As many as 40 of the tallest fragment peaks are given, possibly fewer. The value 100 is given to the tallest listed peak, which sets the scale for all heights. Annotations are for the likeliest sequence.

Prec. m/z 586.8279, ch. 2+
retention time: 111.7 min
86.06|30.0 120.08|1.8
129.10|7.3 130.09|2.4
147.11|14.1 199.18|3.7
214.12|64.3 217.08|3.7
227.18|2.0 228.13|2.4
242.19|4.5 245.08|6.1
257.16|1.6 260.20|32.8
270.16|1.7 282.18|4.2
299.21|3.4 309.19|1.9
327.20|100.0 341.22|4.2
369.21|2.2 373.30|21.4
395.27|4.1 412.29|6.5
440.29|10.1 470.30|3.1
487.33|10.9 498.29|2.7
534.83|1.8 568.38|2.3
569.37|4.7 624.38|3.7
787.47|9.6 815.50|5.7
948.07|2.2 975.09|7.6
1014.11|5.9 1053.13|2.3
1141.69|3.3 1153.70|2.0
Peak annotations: y1+ +K 147.11, y2+ +L 260.20, y5+ +GGL 487.33, y8+ +SQL 815.50, b2+ +DE 245.08, y1-H2O+ 129.10, y1-NH3+ 130.09, y2-H2O+ 242.19, y4-H2O+ 412.29, y5-NH3+ 470.30, a2+ 217.08
Shortlist:
1) DEISQLGGLLK, 99%
PTMs: none
Matched intensity: 24%
Bond coverage: 5 of 10
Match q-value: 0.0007
Organism: Rattus norvegicus
Observed mass: 1171.641 Da

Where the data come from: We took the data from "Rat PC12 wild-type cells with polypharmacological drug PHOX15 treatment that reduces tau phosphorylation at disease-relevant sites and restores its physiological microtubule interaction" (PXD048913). The sample under study is from Rattus norvegicus. Digestion was done with trypsin. Instrument: Q Exactive.